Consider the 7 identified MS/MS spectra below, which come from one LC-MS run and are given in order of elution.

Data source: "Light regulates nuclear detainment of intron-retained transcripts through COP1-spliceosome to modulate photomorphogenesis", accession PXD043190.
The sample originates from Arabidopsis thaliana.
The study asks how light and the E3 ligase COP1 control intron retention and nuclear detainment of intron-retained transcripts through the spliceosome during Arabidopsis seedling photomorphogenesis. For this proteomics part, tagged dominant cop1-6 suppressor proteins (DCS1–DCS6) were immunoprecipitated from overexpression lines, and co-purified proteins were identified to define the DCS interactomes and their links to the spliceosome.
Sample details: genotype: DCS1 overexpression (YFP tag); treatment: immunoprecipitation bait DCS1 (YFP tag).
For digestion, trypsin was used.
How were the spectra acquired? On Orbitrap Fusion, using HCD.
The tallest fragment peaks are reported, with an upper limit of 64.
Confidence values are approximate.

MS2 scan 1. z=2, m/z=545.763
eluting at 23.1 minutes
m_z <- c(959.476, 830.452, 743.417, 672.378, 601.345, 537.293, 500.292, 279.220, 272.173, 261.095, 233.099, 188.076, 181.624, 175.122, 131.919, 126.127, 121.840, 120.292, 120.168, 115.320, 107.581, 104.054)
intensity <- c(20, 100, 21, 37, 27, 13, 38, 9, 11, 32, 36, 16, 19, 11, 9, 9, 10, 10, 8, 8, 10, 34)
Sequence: MESAATPVER - 0.99
Annotated peaks:
| m/z | ion |
|---|---|
| 175.122 | y1 +R |
| 500.292 | y4 +PVE |
| 601.345 | y5 +T |
| 672.378 | y6 +A |
| 743.417 | y7 +A |
| 830.452 | y8 +S |
| 261.095 | b2 +ME |
| 233.099 | a2 |
| 104.054 | Imm-M |

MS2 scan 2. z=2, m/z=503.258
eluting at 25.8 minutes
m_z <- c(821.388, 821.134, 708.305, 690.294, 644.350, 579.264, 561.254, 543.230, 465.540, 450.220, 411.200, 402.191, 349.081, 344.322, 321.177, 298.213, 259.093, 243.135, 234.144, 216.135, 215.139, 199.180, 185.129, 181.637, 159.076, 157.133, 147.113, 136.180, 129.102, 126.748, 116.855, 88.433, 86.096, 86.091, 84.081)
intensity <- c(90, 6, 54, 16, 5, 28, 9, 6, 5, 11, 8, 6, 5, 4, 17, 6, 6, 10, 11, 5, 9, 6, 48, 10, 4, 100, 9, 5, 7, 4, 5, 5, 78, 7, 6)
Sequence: ALLEEESSK - 0.99
Annotated peaks:
| m/z | ion |
|---|---|
| 147.113 | y1 +K |
| 234.144 | y2 +S |
| 321.177 | y3 +S |
| 450.220 | y4 +E |
| 579.264 | y5 +E |
| 708.305 | y6 +E |
| 821.388 | y7 +L |
| 411.200 | y7^2 |
| 185.129 | b2 +AL |
| 298.213 | b3 +L |
| 129.102 | y1-18 |
| 216.135 | y2-18 |
| 561.254 | y5-18 |
| 690.294 | y6-18 |
| 402.191 | y7-18^2 |
| 157.133 | a2 |
| 215.139 | int. LE-28 |
| 243.135 | int. LE |
| 259.093 | int. EE |
| 84.081 | Imm-K-17 |
| 86.096 | Imm-L/I |

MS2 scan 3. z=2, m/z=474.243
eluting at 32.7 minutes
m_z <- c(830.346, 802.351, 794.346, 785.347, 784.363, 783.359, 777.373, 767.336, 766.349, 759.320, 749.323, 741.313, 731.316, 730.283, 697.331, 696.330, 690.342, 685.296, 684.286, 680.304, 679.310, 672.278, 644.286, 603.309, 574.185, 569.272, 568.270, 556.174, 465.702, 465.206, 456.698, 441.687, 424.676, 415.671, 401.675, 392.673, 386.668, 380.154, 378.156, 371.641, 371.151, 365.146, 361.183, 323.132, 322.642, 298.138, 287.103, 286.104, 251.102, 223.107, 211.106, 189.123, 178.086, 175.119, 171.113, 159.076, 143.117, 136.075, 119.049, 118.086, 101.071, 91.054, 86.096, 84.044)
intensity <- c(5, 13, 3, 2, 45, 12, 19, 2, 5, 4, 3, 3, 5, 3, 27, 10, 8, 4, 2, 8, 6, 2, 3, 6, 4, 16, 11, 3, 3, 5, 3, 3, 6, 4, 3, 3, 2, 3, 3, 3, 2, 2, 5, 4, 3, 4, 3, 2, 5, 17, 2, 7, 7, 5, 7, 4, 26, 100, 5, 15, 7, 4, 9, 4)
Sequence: GLSSEIADR - 0.98
Annotated peaks:
| m/z | ion |
|---|---|
| 175.119 | y1 +R |
| 361.183 | y3 +AD |
| 603.309 | y5 +EI |
| 690.342 | y6 +S |
| 777.373 | y7 +S |
| 171.113 | b2 +GL |
| 143.117 | a2 |
| 84.044 | Imm-E-18 |
| 86.096 | Imm-L/I |

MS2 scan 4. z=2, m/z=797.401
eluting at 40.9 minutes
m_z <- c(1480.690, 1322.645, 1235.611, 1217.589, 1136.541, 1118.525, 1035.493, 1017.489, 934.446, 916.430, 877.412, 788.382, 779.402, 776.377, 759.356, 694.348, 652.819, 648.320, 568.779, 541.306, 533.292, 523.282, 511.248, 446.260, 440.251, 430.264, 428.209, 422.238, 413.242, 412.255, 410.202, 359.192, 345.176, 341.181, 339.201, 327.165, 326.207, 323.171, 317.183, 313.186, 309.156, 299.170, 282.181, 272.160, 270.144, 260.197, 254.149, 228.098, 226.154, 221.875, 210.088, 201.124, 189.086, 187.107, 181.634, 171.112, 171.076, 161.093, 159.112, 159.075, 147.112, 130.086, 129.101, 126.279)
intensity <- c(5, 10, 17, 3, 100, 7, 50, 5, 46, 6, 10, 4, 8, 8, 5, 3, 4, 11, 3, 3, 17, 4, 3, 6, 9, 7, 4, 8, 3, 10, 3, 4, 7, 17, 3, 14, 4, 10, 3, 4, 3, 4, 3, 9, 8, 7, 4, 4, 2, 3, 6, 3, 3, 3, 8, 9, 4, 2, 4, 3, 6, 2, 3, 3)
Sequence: IGTSVTTGTQDSGELK - 0.99
Annotated peaks:
| m/z | ion |
|---|---|
| 147.112 | y1 +K |
| 260.197 | y2 +L |
| 446.260 | y4 +GE |
| 533.292 | y5 +S |
| 648.320 | y6 +D |
| 776.377 | y7 +Q |
| 934.446 | y9 +GT |
| 1035.493 | y10 +T |
| 1136.541 | y11 +T |
| 568.779 | y11^2 |
| 1235.611 | y12 +V |
| 1322.645 | y13 +S |
| 171.112 | b2 +IG |
| 272.160 | b3 +T |
| 359.192 | b4 +S |
| 129.101 | y1-18 |
| 130.086 | y1-17 |
| 759.356 | y7-17 |
| 916.430 | y9-18 |
| 1017.489 | y10-18 |
| 1118.525 | y11-18 |
| 1217.589 | y12-18 |
| 652.819 | y13-18^2 |
| 254.149 | b3-18 |
| 341.181 | b4-18 |
| 440.251 | b5-18 |
| 159.075 | int. GT |
| 159.112 | int. SV-28 |
| 161.093 | int. TS-28 |
| 171.076 | int. TS-18 |
| 187.107 | int. SV |
| 189.086 | int. TS |
| 201.124 | int. VT |
| 345.176 | int. GTSV |

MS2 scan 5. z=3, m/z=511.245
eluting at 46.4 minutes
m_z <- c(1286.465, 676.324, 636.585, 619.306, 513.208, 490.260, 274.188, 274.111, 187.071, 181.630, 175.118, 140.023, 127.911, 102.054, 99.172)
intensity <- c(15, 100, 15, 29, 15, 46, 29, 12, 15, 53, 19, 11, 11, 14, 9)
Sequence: IADAEENLGESEVR - 0.90
Annotated peaks:
| m/z | ion |
|---|---|
| 175.118 | y1 +R |
| 274.188 | y2 +V |
| 490.260 | y4 +SE |
| 619.306 | y5 +E |
| 676.324 | y6 +G |
| 187.071 | int. AD |
| 102.054 | Imm-E |

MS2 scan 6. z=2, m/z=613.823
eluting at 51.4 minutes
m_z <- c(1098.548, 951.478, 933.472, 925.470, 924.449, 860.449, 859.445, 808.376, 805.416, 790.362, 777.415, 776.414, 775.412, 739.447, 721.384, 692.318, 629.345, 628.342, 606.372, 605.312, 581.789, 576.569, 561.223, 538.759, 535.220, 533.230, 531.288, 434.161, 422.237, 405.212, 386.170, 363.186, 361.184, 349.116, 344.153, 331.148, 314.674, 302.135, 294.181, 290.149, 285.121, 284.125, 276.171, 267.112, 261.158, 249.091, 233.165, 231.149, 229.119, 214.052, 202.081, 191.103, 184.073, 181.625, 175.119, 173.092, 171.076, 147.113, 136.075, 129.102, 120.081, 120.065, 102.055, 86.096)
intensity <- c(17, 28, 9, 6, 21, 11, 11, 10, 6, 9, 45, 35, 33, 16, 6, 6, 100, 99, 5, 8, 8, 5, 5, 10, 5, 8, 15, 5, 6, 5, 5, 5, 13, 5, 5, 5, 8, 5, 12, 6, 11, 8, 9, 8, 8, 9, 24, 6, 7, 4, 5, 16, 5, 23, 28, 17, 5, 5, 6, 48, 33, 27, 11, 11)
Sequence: KFTEDAIQFK - 0.99
Annotated peaks:
| m/z | ion |
|---|---|
| 147.113 | y1 +K |
| 294.181 | y2 +F |
| 422.237 | y3 +Q |
| 606.372 | y5 +AI |
| 721.384 | y6 +D |
| 951.478 | y8 +TE |
| 1098.548 | y9 +F |
| 276.171 | b2 +KF |
| 692.318 | b6 |
| 805.416 | b7 +I |
| 933.472 | b8 +Q |
| 129.102 | y1-18 |
| 405.212 | y3-17 |
| 777.415 | a7 |
| 605.312 | prec-17^2 |
| 86.096 | Imm-L/I |
| 102.055 | Imm-E |
| 120.081 | Imm-F |

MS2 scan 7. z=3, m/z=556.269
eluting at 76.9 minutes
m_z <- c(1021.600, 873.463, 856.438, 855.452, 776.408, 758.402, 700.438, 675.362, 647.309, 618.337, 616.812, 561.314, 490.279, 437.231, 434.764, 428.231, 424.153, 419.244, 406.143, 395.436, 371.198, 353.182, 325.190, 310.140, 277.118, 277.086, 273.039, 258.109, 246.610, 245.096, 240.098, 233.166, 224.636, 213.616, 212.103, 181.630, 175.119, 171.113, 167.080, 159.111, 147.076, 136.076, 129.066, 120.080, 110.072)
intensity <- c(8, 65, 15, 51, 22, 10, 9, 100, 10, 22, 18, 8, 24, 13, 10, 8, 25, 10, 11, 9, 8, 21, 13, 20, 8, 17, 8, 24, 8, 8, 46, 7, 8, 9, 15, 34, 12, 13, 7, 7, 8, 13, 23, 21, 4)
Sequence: EQIFEM(+15.99)PTGGAAIMR - 0.99
Annotated peaks:
| m/z | ion |
|---|---|
| 175.119 | y1 +R |
| 419.244 | y3 +IM |
| 490.279 | y4 +A |
| 561.314 | y5 +A |
| 618.337 | y6 +G |
| 675.362 | y7 +G |
| 776.408 | y8 +T |
| 873.463 | y9 +P |
| 437.231 | y9^2 |
| 258.109 | b2 +EQ |
| 371.198 | b3 +I |
| 647.309 | b5 +FE |
| 758.402 | y8-18 |
| 855.452 | y9-18 |
| 856.438 | y9-17 |
| 428.231 | y9-18^2 |
| 240.098 | b2-18 |
| 353.182 | b3-18 |
| 129.066 | int. GA |
| 245.096 | int. M(+15.99)P |
| 277.086 | int. EM(+15.99) |
| 277.118 | int. FE |
| 406.143 | int. FEM(+15.99)-18 |
| 424.153 | int. FEM(+15.99) |
| 120.080 | Imm-F |